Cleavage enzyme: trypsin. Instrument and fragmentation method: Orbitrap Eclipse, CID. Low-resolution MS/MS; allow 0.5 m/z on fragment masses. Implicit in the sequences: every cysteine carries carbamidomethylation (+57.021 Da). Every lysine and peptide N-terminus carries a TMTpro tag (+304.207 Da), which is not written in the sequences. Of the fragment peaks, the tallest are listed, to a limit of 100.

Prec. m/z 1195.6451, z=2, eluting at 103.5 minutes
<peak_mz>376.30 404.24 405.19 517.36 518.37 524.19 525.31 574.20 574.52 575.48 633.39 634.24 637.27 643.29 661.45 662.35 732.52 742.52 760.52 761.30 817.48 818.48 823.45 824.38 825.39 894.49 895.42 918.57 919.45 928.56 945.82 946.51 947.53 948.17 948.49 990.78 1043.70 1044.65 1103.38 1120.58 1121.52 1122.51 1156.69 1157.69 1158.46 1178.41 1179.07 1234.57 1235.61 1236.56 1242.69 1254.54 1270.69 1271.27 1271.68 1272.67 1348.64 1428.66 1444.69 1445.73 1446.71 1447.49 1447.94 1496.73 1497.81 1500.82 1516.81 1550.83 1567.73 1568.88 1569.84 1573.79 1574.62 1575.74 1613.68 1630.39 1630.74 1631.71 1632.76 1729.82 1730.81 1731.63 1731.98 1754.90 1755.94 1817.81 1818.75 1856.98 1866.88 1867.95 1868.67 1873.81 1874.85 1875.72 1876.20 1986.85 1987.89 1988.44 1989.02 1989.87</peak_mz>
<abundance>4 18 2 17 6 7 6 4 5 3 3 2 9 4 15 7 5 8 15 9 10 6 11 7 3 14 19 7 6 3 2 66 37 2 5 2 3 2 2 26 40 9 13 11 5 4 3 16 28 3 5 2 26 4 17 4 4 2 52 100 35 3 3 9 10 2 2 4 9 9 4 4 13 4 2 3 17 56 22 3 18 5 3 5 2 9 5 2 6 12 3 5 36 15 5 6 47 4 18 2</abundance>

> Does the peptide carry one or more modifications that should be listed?
No, none to report.

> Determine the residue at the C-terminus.
The residue is arginine (R).

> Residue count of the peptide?
The peptide has 18 residues.

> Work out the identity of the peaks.
  524.19 y3
  637.27 y4
  823.45 y5
  894.49 y6
  1120.58 y8
  1234.57 y9
  1444.69 y11
  1573.79 y12
  1630.74 y13
  1729.82 y14
  1873.81 y16
  404.24 b1
  517.36 b2
  661.45 b4
  760.52 b5
  817.48 b6
  946.51 b7
  1043.70 b8
  1156.69 b9
  1270.69 b10
  1496.73 b12
  1567.73 b13
  1866.88 b15
  1613.68 y13-NH3
  643.29 b4-H2O
  742.52 b5-H2O
  1550.83 b13-NH3
  376.30 a1
  633.39 a4
  732.52 a5
  918.57 a7
  1242.69 a10
  405.19 b1 iso1
  518.37 b2 iso1
  662.35 b4 iso1
  818.48 b6 iso1
  824.38 y5 iso1
  947.53 b7 iso1
  1157.69 b9 iso1
  1497.81 b12 iso1
  1568.88 b13 iso1

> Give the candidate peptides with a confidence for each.
VLGSVGEPINPEAWIWYR
Match confidence: 99%